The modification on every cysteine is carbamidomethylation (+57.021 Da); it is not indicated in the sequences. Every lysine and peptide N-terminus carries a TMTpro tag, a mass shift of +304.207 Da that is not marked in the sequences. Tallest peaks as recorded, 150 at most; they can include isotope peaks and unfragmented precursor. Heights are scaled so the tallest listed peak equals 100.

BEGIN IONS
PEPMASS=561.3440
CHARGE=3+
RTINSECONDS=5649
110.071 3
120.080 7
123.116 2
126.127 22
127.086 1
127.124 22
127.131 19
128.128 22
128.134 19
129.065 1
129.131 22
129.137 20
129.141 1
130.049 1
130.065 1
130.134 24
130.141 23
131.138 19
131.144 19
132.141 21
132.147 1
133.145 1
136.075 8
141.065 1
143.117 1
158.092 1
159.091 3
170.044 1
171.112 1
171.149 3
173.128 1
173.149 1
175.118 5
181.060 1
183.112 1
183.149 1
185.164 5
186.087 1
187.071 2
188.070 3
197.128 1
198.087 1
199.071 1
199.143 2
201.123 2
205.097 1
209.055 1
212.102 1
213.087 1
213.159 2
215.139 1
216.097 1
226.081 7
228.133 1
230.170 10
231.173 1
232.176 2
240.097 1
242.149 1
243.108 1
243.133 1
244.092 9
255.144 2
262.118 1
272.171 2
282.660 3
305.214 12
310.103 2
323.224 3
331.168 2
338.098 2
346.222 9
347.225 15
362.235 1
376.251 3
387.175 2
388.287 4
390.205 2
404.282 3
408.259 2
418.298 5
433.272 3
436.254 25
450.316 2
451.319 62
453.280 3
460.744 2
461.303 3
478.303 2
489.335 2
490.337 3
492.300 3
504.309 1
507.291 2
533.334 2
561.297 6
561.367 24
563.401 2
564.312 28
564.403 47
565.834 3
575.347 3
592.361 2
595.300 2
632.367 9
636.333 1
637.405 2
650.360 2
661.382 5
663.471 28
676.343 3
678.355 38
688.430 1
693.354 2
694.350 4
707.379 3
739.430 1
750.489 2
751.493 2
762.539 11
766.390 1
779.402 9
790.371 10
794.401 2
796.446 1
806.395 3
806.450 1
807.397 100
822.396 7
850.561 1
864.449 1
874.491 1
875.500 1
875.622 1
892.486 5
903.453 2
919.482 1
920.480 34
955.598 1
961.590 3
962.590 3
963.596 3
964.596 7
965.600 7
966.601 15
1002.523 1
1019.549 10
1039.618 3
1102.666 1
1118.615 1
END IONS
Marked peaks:
mz,ion
126.127,tag reporter
127.124,tag reporter
127.131,tag reporter
128.128,tag reporter
128.134,tag reporter
129.131,tag reporter
129.137,tag reporter
129.141,tag reporter
130.134,tag reporter
130.141,tag reporter
131.138,tag reporter
131.144,tag reporter
132.141,tag reporter
132.147,tag reporter
133.145,tag reporter
171.149,int VV-CO
185.164,int LV-CO
199.143,int VV
213.159,int LV
215.139,int EL-CO
216.097,int NE-CO
226.081,int NE-H2O
243.108,int QN
243.133,int EL
244.092,int NE
305.214,whole tag
408.259,a1+
436.254,b1+
451.319,y1+
564.312,b2+
564.403,y2+
650.360,a3+
663.471,y3+
678.355,b3+
762.539,y4+
779.402,a4+
790.371,b4-NH3+
807.397,b4+
875.622,y5+
892.486,a5+
903.453,b5-NH3+
920.480,b5+
1002.523,b6-NH3+
1019.549,b6+
1118.615,b7+
Likeliest peptide: MQNELVVLK
Estimated probability: 0.99
Could also be: none
Formula: C63[13C]14H134N14[15N]4O20S | Calculated monoisotopic mass: 1681.0094 Da | Bonds covered: 8 of 8 | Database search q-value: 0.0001 | Source protein: Inhibitor of nuclear factor kappa-B kinase-interacting protein (Ikbip, Q9DBZ1) | Species: Mus musculus | Neutral mass: 1681.010 Da

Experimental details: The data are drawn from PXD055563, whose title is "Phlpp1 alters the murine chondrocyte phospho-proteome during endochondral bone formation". Species sampled: Mus musculus. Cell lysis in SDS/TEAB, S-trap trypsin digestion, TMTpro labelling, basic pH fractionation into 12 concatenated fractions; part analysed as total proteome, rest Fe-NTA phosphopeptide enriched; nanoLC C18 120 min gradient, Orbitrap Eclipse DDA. Sample conditions: material: chondrocytes; extract: total protein (unenriched); fraction: 10. Protease for the digest: trypsin.